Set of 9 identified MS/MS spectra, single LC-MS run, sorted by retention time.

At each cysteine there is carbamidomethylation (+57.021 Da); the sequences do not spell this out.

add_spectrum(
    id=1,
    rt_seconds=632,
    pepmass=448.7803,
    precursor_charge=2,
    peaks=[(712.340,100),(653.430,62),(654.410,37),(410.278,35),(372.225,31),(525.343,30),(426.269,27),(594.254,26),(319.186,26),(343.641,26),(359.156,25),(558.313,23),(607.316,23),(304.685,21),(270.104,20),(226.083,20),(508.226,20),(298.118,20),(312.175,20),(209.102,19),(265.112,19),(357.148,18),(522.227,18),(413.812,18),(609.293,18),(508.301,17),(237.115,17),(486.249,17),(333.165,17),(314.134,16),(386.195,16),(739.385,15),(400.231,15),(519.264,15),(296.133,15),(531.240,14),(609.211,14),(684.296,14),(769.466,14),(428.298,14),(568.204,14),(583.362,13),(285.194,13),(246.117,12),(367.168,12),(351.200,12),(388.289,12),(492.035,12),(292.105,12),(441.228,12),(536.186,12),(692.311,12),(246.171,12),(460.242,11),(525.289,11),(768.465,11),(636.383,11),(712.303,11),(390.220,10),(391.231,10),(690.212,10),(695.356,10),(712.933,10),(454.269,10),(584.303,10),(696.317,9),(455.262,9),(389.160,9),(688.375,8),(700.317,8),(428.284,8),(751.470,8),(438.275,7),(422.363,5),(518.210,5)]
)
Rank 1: KDKPIAPK, probable
Peak annotations: {"372.23": "b3", "410.28": "y4-18", "428.28": "y4", "525.34": "y5", "636.38": "b6-17", "653.43": "y6", "768.47": "y7"}

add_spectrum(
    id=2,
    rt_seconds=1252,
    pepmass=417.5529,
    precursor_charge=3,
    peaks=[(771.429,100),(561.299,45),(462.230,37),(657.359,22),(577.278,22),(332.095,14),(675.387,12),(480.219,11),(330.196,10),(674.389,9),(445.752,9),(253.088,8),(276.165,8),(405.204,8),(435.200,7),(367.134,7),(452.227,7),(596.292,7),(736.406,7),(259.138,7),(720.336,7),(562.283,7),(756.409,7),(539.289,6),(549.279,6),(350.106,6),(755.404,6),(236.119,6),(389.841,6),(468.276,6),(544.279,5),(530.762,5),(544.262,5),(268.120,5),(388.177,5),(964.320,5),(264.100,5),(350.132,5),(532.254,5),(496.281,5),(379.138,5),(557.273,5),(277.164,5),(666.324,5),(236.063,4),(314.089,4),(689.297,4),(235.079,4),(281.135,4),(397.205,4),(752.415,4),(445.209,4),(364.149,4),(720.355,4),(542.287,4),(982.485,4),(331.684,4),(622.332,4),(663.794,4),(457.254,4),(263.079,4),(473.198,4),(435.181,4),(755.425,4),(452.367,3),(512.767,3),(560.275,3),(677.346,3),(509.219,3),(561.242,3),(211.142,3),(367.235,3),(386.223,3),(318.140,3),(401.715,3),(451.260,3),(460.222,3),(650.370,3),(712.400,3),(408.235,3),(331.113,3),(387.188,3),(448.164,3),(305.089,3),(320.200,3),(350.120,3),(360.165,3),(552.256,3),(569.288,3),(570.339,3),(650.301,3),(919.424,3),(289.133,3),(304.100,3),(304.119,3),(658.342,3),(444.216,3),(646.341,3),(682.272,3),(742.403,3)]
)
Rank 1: LNDHPLVGETR, secure
Peak annotations: {"211.14": "internal-PL", "259.14": "y2-17", "276.17": "y2", "367.13": "internal-NDH", "367.24": "internal-PLVG", "386.22": "y7^2+", "387.19": "internal-VGET", "388.18": "y3-17", "405.20": "y3", "444.22": "y4-18", "445.21": "y4-17", "445.75": "y8-18^2+", "452.23": "a4", "462.23": "y4", "480.22": "b4", "544.28": "y5-17", "549.28": "a5", "560.28": "y10-18^2+", "561.30": "y5", "569.29": "y10^2+", "577.28": "b5", "657.36": "y6-17", "674.39": "y6", "771.43": "y7"}

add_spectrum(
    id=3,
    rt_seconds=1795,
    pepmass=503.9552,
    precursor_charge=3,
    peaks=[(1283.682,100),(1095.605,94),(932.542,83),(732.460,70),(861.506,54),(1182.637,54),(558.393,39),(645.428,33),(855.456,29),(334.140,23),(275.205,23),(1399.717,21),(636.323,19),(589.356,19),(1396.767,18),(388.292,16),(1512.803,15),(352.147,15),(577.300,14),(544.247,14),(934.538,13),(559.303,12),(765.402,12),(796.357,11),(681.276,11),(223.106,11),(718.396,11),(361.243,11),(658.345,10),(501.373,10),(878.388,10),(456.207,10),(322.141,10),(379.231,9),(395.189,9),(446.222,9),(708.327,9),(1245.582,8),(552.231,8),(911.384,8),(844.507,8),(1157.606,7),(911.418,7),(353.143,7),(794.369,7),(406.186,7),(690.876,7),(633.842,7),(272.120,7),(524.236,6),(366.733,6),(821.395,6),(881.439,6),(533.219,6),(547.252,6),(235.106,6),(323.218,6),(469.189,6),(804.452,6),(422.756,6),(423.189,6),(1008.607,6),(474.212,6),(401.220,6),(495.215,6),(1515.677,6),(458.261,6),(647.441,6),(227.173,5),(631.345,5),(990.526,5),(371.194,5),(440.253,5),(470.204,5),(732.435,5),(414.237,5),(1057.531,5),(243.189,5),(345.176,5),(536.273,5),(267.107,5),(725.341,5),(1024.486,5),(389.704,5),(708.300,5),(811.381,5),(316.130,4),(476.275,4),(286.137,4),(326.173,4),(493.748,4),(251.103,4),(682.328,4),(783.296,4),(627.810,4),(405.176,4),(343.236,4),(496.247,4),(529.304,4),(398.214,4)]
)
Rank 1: IITSYAESSGILKK, secure
Peak annotations: {"223.11": "internal-SY-28", "227.17": "b2", "235.11": "internal-YA", "251.10": "internal-SY", "275.21": "y2", "322.14": "internal-SYA", "323.22": "y6^2+", "334.14": "internal-TSY-18", "345.18": "internal-SSGI", "352.15": "internal-TSY", "366.73": "y7^2+", "388.29": "y3", "423.19": "internal-TSYA", "458.26": "y9-17^2+", "501.37": "y4", "558.39": "y5", "631.35": "b6-18", "645.43": "y6", "732.46": "y7", "861.51": "y8", "932.54": "y9", "1095.61": "y10", "1182.64": "y11", "1283.68": "y12", "1396.77": "y13"}
Likely also present: LKDVAMHELDLTK, 3+, precursor 504.94. Ions: y3 361.24, y5 589.36, y6 718.40, y7 855.46, y9 1057.53, y12 1399.72

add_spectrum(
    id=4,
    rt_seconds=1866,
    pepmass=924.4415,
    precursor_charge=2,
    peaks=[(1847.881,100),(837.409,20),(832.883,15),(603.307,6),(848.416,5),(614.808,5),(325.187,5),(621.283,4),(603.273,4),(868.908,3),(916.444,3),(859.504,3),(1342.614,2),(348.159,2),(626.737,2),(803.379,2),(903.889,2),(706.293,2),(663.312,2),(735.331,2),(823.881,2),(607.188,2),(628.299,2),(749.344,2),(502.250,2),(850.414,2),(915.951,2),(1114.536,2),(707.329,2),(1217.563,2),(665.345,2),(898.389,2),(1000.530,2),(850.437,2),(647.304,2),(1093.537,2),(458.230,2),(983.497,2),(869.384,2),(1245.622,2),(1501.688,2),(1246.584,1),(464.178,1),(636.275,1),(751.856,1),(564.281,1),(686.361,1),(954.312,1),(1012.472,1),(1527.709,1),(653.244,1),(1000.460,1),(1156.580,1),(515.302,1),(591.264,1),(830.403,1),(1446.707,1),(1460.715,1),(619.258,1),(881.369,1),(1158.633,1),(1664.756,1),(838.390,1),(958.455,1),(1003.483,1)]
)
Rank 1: IAYGTDAGVYPHGWNAR, probable
Peak annotations: {"603.27": "b6-18", "603.31": "y5", "621.28": "b6", "663.31": "y12-17^2+", "749.34": "b8", "823.88": "y15-17^2+", "830.40": "b9-18", "837.41": "y7", "848.42": "b9", "1000.46": "y8", "1156.58": "y10", "1342.61": "y12", "1847.88": "precursor"}

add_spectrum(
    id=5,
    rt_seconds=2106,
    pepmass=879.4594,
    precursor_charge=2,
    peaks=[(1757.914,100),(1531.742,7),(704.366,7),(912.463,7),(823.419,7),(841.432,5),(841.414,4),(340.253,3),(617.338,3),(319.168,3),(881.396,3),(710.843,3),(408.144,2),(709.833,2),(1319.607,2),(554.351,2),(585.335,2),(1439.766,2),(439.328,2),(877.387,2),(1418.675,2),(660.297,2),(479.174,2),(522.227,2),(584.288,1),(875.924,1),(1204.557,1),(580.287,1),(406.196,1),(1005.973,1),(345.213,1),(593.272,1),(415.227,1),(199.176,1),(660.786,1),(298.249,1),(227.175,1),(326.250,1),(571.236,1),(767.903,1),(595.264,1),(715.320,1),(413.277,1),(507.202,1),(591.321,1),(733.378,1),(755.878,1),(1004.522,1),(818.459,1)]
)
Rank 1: ILLVDEYAHSNAIGSR, secure
Peak annotations: {"227.18": "b2", "319.17": "y3", "340.25": "b3", "415.23": "y4-17", "439.33": "b4", "479.17": "internal-DEYA", "554.35": "b5", "617.34": "y6", "660.30": "y12^2+", "704.37": "y7", "709.83": "y13^2+", "823.42": "y8-18", "841.43": "y8", "912.46": "y9", "1204.56": "y11", "1319.61": "y12", "1418.68": "y13", "1439.77": "b13", "1531.74": "y14", "1757.91": "precursor"}

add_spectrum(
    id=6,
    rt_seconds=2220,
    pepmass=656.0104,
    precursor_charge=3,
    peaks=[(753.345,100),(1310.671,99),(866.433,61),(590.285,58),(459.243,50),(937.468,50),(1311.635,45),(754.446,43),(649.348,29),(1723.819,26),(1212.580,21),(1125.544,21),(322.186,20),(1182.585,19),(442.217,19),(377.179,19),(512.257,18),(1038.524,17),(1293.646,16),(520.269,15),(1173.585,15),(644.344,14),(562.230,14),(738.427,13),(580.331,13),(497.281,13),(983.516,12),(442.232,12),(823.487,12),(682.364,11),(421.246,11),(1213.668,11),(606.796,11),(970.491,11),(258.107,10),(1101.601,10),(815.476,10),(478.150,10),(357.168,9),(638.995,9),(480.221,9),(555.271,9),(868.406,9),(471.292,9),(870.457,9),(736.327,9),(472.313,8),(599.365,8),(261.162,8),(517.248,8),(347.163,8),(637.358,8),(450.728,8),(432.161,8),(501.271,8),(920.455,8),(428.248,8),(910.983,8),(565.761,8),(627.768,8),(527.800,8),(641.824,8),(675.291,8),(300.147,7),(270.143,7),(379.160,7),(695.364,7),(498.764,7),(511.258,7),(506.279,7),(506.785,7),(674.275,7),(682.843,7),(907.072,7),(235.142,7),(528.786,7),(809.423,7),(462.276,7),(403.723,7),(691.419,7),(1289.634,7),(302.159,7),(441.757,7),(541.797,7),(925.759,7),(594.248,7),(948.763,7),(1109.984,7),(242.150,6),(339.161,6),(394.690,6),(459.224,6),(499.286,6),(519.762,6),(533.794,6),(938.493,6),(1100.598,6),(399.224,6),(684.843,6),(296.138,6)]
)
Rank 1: KIADAVGVSSTALYMHFR, secure
Peak annotations: {"258.11": "internal-ADA", "322.19": "y2", "377.18": "y5^2+", "421.25": "b9^2+", "428.25": "b4", "442.22": "y3-17", "459.24": "y3", "471.29": "a5", "499.29": "b5", "506.28": "b11-18^2+", "506.79": "b11-18^2+ M+1", "511.26": "y8-17^2+", "519.76": "y8^2+", "541.80": "b12-18^2+", "590.29": "y4", "606.80": "y10^2+", "637.36": "b7-18", "684.84": "y12^2+", "736.33": "y5-17", "753.35": "y5", "754.45": "b8", "866.43": "y6", "920.46": "y7-17", "937.47": "y7", "983.52": "precursor^2+", "1038.52": "y8", "1100.60": "b12", "1125.54": "y9", "1212.58": "y10", "1213.67": "b13", "1293.65": "y11-18", "1311.64": "y11"}

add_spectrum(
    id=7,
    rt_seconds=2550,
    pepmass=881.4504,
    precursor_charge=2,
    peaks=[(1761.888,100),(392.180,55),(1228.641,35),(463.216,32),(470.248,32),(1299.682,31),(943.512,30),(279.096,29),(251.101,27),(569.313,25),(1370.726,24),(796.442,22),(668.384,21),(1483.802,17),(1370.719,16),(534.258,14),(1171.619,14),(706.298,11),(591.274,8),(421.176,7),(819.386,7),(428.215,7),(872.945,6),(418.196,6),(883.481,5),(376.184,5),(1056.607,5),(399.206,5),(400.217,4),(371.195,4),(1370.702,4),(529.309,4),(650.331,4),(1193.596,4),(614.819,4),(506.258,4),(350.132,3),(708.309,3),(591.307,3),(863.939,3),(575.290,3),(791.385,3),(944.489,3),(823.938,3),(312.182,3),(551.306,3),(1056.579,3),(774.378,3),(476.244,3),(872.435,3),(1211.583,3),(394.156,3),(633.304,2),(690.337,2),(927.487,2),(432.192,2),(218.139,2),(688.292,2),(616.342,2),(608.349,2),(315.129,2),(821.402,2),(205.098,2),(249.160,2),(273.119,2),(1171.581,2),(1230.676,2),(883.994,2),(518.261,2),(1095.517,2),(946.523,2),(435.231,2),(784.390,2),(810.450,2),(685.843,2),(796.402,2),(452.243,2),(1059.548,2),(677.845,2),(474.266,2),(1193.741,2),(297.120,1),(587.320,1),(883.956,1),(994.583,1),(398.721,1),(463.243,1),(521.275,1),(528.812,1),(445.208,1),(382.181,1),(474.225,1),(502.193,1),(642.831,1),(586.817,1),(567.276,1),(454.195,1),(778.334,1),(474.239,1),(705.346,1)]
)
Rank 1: DYIAAGDIFQVVASHR, secure
Peak annotations: {"251.10": "a2", "279.10": "b2", "312.18": "y2", "315.13": "internal-AAGD", "376.18": "internal-DIF", "382.18": "y3-17", "392.18": "b3", "399.21": "y3", "445.21": "b4-18", "452.24": "y4-18", "463.22": "b4", "470.25": "y4", "506.26": "a5", "534.26": "b5", "551.31": "y5-18", "569.31": "y5", "591.27": "b6", "614.82": "y11^2+", "650.33": "y12^2+", "668.38": "y6", "688.29": "b7-18", "706.30": "b7", "796.44": "y7", "819.39": "b8", "823.94": "y15^2+", "872.44": "precursor-18^2+", "872.95": "precursor-17^2+", "943.51": "y8", "1056.61": "y9", "1171.62": "y10", "1193.60": "b11", "1228.64": "y11", "1299.68": "y12", "1370.72": "y13", "1483.80": "y14", "1761.89": "precursor"}

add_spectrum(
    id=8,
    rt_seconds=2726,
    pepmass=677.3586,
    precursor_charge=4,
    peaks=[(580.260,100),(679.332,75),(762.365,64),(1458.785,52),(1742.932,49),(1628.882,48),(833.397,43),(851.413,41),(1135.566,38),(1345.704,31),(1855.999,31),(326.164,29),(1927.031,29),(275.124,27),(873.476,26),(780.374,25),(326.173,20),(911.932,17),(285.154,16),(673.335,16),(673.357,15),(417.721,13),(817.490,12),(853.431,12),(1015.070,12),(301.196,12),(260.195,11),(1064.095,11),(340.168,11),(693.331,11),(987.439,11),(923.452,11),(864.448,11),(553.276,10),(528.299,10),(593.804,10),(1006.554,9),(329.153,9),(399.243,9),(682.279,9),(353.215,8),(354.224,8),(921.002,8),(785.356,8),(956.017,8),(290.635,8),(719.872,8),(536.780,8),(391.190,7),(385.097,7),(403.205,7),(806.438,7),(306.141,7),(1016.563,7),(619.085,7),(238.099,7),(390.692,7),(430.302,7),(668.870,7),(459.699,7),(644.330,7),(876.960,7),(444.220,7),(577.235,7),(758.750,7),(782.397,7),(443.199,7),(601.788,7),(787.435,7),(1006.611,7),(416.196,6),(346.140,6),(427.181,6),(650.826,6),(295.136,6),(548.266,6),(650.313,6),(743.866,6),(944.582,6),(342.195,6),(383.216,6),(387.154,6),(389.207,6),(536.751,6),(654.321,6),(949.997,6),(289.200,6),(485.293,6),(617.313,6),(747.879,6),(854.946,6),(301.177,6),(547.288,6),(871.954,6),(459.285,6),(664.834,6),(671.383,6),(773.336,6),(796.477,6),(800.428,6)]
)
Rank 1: HHAAYVTALNGLLNGDDKGSLEAVIK, secure
Peak annotations: {"260.20": "y2", "275.12": "b2", "285.15": "internal-LNG", "290.64": "b5^2+", "340.17": "b6^2+", "390.69": "b7^2+", "430.30": "y4", "580.26": "b5", "664.83": "y13-17^2+", "673.36": "y13^2+", "679.33": "b6", "762.37": "b7-18", "780.37": "b7", "806.44": "y16-17^2+", "833.40": "b8-18", "851.41": "b8", "871.95": "y17^2+", "944.58": "y9", "1064.10": "y21^2+", "1135.57": "b11", "1345.70": "y13", "1458.79": "y14", "1628.88": "y16", "1742.93": "y17", "1856.00": "y18", "1927.03": "y19"}

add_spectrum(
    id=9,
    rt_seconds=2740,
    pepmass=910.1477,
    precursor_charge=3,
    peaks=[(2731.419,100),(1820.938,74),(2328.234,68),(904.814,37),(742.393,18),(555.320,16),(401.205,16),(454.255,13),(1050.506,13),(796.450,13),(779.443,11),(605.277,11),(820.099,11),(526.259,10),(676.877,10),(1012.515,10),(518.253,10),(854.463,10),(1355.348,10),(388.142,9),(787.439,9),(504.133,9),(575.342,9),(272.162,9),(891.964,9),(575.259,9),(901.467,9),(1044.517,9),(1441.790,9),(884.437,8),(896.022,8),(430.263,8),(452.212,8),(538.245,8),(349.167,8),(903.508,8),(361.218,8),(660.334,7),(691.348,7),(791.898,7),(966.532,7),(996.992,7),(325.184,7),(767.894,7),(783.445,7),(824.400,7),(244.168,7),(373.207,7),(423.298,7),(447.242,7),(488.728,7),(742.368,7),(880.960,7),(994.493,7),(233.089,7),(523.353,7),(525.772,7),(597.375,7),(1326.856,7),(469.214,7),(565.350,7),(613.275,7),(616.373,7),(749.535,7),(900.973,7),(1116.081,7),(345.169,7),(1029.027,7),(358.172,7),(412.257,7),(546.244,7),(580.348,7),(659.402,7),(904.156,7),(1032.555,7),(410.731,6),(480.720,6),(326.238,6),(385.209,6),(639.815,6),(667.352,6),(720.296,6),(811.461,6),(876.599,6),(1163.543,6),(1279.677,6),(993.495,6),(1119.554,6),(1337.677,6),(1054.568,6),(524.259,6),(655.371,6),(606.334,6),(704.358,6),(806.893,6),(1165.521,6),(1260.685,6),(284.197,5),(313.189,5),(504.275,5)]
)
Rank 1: TAVEPDKIAALIEVLDGNHGYALYR, probable
Peak annotations: {"244.17": "a3", "272.16": "b3", "373.21": "a4", "385.21": "internal-VLDG", "401.21": "b4", "454.26": "b9-18^2+", "488.73": "y8-17^2+", "555.32": "b11^2+", "613.28": "b6", "639.82": "y11^2+", "742.39": "y6", "854.46": "b8", "904.16": "precursor-18^3+", "993.50": "y8", "994.49": "y8 M+1", "1050.51": "y9", "1116.08": "y20^2+", "1165.52": "y10", "2328.23": "y21"}

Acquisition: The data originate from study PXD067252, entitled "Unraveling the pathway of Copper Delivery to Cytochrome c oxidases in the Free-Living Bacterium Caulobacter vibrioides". This sample is of Caulobacter vibrioides NA1000 origin. Experimental condition: strain: NA1000; material: whole cells. enzyme=trypsin. MS used: timsTOF Pro.